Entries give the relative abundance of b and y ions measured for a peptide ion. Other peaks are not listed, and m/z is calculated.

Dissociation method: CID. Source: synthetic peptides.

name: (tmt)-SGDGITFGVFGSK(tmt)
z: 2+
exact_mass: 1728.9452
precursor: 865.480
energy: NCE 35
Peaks
317.202 ... 5 <b1>
374.224 ... 4 <b2>
376.276 ... 11 <y1>
463.308 ... 8 <y2>
489.251 ... 100 <b3>
520.329 ... 23 <y3>
546.272 ... 17 <b4>
659.356 ... 26 <b5>
667.398 ... 44 <y4>
760.404 ... 17 <b6>
766.466 ... 9 <y5>
823.488 ... 37 <y6>
907.472 ... 14 <b7>
964.494 ... 18 <b8>
970.556 ... 23 <y7>
1063.562 ... 26 <b9>
1071.604 ... 40 <y8>
1184.688 ... 4 <y9>
1210.631 ... 14 <b10>
1241.709 ... 94 <y10>
1267.652 ... 5 <b11>
1354.684 ... 6 <b12>
1356.736 ... 2 <y11>
1413.758 ... 6 <y12>
END

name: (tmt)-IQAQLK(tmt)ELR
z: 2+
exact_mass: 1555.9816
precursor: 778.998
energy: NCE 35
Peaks
288.203 ... 87 <y2>
343.254 ... 73 <b1>
417.246 ... 13 <y3>
471.313 ... 67 <b2>
542.350 ... 27 <b3>
543.845 ... 13 <y7++>
570.879 ... 13 <b6++>
607.875 ... 20 <y8++>
635.400 ... 33 <b7++>
670.409 ... 53 <b4>
691.942 ... 100 <b8++>
774.503 ... 10 <y4>
783.493 ... 10 <b5>
END

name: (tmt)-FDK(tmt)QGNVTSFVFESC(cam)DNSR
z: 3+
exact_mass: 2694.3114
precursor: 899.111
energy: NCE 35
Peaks
376.194 ... 24 <y3>
377.239 ... 8 <b1>
425.265 ... 4 <b3++>
489.295 ... 9 <b4++>
491.221 ... 6 <y4>
492.266 ... 34 <b2>
517.805 ... 6 <b5++>
557.235 ... 1 <y9++>
574.827 ... 47 <b6++>
624.361 ... 43 <b7++>
630.769 ... 2 <y10++>
651.252 ... 7 <y5>
674.885 ... 38 <b8++>
718.401 ... 45 <b9++>
738.284 ... 47 <y6>
774.343 ... 4 <y13++>
791.935 ... 75 <b10++>
831.365 ... 2 <y14++>
841.469 ... 100 <b11++>
849.523 ... 14 <b3>
859.876 ... 4 <y15++>
867.326 ... 48 <y7>
915.004 ... 24 <b12++>
977.582 ... 4 <b4>
979.525 ... 48 <b13++>
1014.395 ... 80 <y8>
1023.041 ... 13 <b14++>
1034.604 ... 2 <b5>
1103.056 ... 58 <b15++>
1113.463 ... 34 <y9>
1148.646 ... 5 <b6>
1160.047 ... 37 <y18++>
1217.591 ... 6 <b17++>
1247.715 ... 6 <b7>
1260.531 ... 32 <y10>
1347.563 ... 22 <y11>
1348.763 ... 15 <b8>
1448.611 ... 21 <y12>
1547.679 ... 4 <y13>
1582.863 ... 2 <b10>
1661.722 ... 2 <y14>
1681.931 ... 1 <b11>
1718.744 ... 3 <y15>
1829.000 ... 1 <b12>
END

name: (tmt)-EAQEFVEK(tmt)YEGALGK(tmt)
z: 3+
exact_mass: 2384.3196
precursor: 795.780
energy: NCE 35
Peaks
359.213 ... 21 <b1>
376.276 ... 16 <y1>
402.245 ... 5 <y6++>
430.250 ... 16 <b2>
433.297 ... 42 <y2>
546.381 ... 26 <y3>
558.308 ... 13 <b3>
617.418 ... 21 <y4>
662.405 ... 51 <y8++>
674.440 ... 82 <y5>
687.351 ... 32 <b4>
710.398 ... 100 <b8++>
726.927 ... 27 <y9++>
776.461 ... 22 <y10++>
803.482 ... 22 <y6>
834.419 ... 18 <b5>
849.995 ... 65 <y11++>
856.451 ... 85 <b10++>
884.962 ... 49 <b11++>
914.516 ... 21 <y12++>
920.480 ... 59 <b12++>
933.488 ... 22 <b6>
966.546 ... 36 <y7>
977.022 ... 65 <b13++>
978.546 ... 30 <y13++>
1005.533 ... 12 <b14++>
1014.064 ... 82 <y14++>
1062.531 ... 33 <b7>
1323.804 ... 2 <y8>
1419.788 ... 3 <b8>
1452.846 ... 5 <y9>
1582.852 ... 1 <b9>
1711.894 ... 2 <b10>
END

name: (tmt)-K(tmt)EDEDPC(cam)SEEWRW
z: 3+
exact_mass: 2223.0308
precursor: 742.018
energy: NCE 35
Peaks
358.739 ... 2 <b2++>
361.198 ... 2 <y2>
416.252 ... 23 <b3++>
480.774 ... 6 <b4++>
538.287 ... 100 <b5++>
547.278 ... 10 <y3>
575.243 ... 2 <y8++>
666.829 ... 1 <b7++>
676.320 ... 3 <y4>
710.345 ... 1 <b8++>
774.866 ... 4 <b9++>
831.498 ... 2 <b3>
839.388 ... 13 <b10++>
892.395 ... 2 <y6>
932.427 ... 1 <b11++>
1075.567 ... 5 <b5>
1149.478 ... 33 <y8>
1393.548 ... 2 <y10>
END

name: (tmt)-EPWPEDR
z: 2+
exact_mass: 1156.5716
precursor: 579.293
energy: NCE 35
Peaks
175.119 ... 21 <y1>
290.146 ... 56 <y2>
359.213 ... 68 <b1>
400.190 ... 1 <y6++>
456.266 ... 8 <b2>
516.241 ... 11 <y4>
642.345 ... 45 <b3>
702.321 ... 2 <y5>
739.398 ... 2 <b4>
799.373 ... 100 <y6>
868.440 ... 82 <b5>
983.467 ... 53 <b6>
END

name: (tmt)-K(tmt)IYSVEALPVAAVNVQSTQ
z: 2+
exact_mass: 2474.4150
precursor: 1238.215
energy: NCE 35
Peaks
463.215 ... 2 <y4>
587.428 ... 4 <b1>
676.326 ... 2 <y6>
700.512 ... 5 <b2>
730.450 ... 3 <b9++>
775.394 ... 1 <y7>
779.984 ... 10 <b10++>
815.503 ... 12 <b11++>
846.432 ... 1 <y8>
851.021 ... 13 <b12++>
863.576 ... 5 <b3>
900.555 ... 10 <b13++>
917.469 ... 3 <y9>
950.608 ... 5 <b4>
957.577 ... 23 <b14++>
1007.111 ... 33 <b15++>
1016.537 ... 1 <y10>
1049.676 ... 9 <b5>
1071.140 ... 17 <b16++>
1113.590 ... 28 <y11>
1114.656 ... 13 <b17++>
1165.180 ... 2 <b18++>
1178.719 ... 16 <b6>
1249.756 ... 21 <b7>
1362.840 ... 100 <b8>
1459.892 ... 1 <b9>
1558.961 ... 14 <b10>
1629.998 ... 11 <b11>
1701.035 ... 7 <b12>
1800.104 ... 11 <b13>
1914.146 ... 3 <b14>
END

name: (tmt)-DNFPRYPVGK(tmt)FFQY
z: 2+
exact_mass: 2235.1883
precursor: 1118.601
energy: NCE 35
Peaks
345.197 ... 2 <b1>
459.240 ... 2 <b2>
606.308 ... 4 <b3>
815.951 ... 7 <y11++>
816.967 ... 10 <b10++>
859.462 ... 3 <b5>
889.485 ... 5 <y12++>
890.501 ... 9 <b11++>
946.506 ... 100 <y13++>
961.534 ... 3 <y5>
964.035 ... 8 <b12++>
1018.556 ... 8 <y6>
1022.526 ... 3 <b6>
1028.064 ... 18 <b13++>
1214.677 ... 8 <y8>
1218.647 ... 3 <b8>
1275.668 ... 1 <b9>
1377.740 ... 4 <y9>
1630.894 ... 4 <y11>
1892.006 ... 3 <y13>
END

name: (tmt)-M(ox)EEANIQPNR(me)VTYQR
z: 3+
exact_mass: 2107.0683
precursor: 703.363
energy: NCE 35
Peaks
303.178 ... 2 <y2>
377.206 ... 5 <b1>
418.741 ... 5 <y6++>
466.241 ... 9 <y3>
506.248 ... 11 <b2>
524.288 ... 19 <y8++>
567.289 ... 23 <y4>
588.318 ... 5 <y9++>
635.291 ... 32 <b3>
644.860 ... 14 <y10++>
666.357 ... 30 <y5>
706.328 ... 2 <b4>
721.867 ... 8 <b10++>
737.400 ... 100 <y12++>
771.401 ... 6 <b11++>
801.921 ... 35 <y13++>
820.371 ... 48 <b5>
821.925 ... 23 <b12++>
836.474 ... 2 <y6>
866.442 ... 52 <y14++>
903.456 ... 25 <b13++>
933.455 ... 21 <b6>
950.517 ... 1 <y7>
967.486 ... 93 <b14++>
1047.569 ... 2 <y8>
1061.513 ... 19 <b7>
1158.566 ... 7 <b8>
1175.628 ... 2 <y9>
1272.609 ... 3 <b9>
END

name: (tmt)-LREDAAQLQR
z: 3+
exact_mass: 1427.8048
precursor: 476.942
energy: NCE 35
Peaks
175.119 ... 7 <y1>
250.181 ... 4 <b2++>
303.178 ... 3 <y2>
314.703 ... 5 <b3++>
343.254 ... 2 <b1>
372.216 ... 100 <b4++>
407.735 ... 5 <b5++>
416.262 ... 8 <y3>
443.253 ... 4 <b6++>
465.736 ... 1 <y8++>
507.283 ... 27 <b7++>
544.320 ... 9 <y4>
563.825 ... 15 <b8++>
615.357 ... 9 <y5>
628.398 ... 25 <b3>
686.394 ... 47 <y6>
801.421 ... 2 <y7>
930.464 ... 1 <y8>
1013.558 ... 2 <b7>
1126.642 ... 1 <b8>
END

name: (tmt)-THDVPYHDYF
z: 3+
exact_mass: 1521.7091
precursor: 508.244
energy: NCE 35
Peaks
166.086 ... 9 <y1>
234.642 ... 13 <b2++>
292.156 ... 100 <b3++>
329.150 ... 12 <y2>
331.218 ... 3 <b1>
341.690 ... 77 <b4++>
372.653 ... 3 <y5++>
390.216 ... 5 <b5++>
421.179 ... 39 <y6++>
444.177 ... 69 <y3>
468.277 ... 12 <b2>
470.714 ... 6 <y7++>
471.748 ... 4 <b6++>
540.277 ... 10 <b7++>
581.235 ... 4 <y4>
583.304 ... 21 <b3>
596.757 ... 1 <y9++>
597.791 ... 45 <b8++>
679.322 ... 38 <b9++>
682.372 ... 47 <b4>
744.299 ... 1 <y5>
841.352 ... 69 <y6>
940.420 ... 5 <y7>
942.488 ... 3 <b6>
END

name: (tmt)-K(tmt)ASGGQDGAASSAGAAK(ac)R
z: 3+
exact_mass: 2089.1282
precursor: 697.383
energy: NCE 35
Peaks
329.736 ... 1 <b2++>
345.224 ... 2 <y2>
373.252 ... 1 <b3++>
401.763 ... 3 <b4++>
416.262 ... 2 <y3>
430.274 ... 4 <b5++>
487.299 ... 3 <y4>
494.303 ... 10 <b6++>
544.320 ... 13 <y5>
551.816 ... 100 <b7++>
580.327 ... 15 <b8++>
587.428 ... 5 <b1>
615.357 ... 37 <y6>
616.305 ... 17 <y13++>
644.816 ... 9 <y14++>
651.364 ... 31 <b10++>
658.465 ... 4 <b2>
673.326 ... 4 <y15++>
702.389 ... 5 <y7>
738.396 ... 6 <b12++>
745.497 ... 2 <b3>
773.915 ... 9 <b13++>
789.421 ... 20 <y8>
802.519 ... 8 <b4>
837.944 ... 8 <b15++>
859.540 ... 3 <b5>
860.458 ... 15 <y9>
873.463 ... 9 <b16++>
931.496 ... 5 <y10>
958.516 ... 8 <b17++>
987.599 ... 2 <b6>
988.517 ... 35 <y11>
1102.626 ... 2 <b7>
1103.544 ... 4 <y12>
END